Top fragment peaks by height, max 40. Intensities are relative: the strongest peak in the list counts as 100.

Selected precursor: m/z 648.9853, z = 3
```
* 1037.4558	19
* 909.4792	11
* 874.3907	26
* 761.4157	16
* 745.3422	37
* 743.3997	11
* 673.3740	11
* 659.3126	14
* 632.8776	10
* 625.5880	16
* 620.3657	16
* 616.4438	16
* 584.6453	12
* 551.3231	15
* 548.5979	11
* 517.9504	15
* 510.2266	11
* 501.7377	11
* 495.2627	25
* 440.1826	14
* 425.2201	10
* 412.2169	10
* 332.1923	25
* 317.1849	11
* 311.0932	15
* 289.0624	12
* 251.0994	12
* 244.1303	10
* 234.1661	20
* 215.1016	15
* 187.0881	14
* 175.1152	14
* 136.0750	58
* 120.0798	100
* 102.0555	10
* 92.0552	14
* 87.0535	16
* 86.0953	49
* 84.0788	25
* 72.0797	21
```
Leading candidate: LFTSGIAAFYESYYANK 0.90
Precursor mass error: +1.8 ppm; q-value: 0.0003
Ions assigned:
mz,ion
86.0953,Imm-L/I
102.0555,Imm-E
120.0798,Imm-F
136.0750,Imm-Y
244.1303,y2-NH3
332.1923,y3
440.1826,internal FYE
510.2266,y8-H2O++
743.3997,b8-H2O
745.3422,y6
761.4157,b8
874.3907,y7
1037.4558,y8

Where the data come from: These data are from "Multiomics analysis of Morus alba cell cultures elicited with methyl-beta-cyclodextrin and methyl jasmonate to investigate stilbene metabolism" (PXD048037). The sample was sourced from Morus alba. The sample: material: suspension culture cells; extract: total protein, phenol extraction, tryptic digest. Protein digestion was performed with trypsin. The peptide ions were fragmented by CID; the mass spectrometer was 6550 iFunnel Q-TOF LC/MS.